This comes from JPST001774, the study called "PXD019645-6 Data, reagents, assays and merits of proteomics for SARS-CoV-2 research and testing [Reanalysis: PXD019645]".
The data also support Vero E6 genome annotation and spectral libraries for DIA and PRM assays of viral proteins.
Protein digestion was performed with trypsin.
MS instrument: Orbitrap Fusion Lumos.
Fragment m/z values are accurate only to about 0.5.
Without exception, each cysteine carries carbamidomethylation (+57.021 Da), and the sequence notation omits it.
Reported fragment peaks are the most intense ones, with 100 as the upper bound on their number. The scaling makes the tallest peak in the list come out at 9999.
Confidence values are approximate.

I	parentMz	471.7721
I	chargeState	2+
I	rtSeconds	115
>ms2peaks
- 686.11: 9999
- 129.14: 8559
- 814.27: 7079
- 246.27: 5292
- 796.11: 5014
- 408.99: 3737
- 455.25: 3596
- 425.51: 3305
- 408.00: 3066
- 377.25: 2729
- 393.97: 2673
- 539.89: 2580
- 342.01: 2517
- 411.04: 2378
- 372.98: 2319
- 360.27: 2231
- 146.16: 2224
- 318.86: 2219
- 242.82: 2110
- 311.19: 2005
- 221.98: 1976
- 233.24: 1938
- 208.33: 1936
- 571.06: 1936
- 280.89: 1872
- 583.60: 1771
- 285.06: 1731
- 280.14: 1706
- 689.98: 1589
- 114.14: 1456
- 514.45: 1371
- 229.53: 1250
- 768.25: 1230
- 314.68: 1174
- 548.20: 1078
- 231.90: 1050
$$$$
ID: KKDGGPNVK
Est. probability: 99%
Next best: none
Mods: none | Elemental formula: C40H71N13O13 | Calculated mass: 941.5294 Da | Precursor mass error: +0.2 ppm | Intensity explained: 39% | Bond coverage: 6 of 8 | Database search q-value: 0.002 | Neutral mass: 941.530 Da
Ion assignments:
y2 246.27
y3-H2O 342.01
y3 360.27
y8^2+ 408.00
b4-H2O 411.04
y6 571.06
y7 686.11
b8 796.11
y8 814.27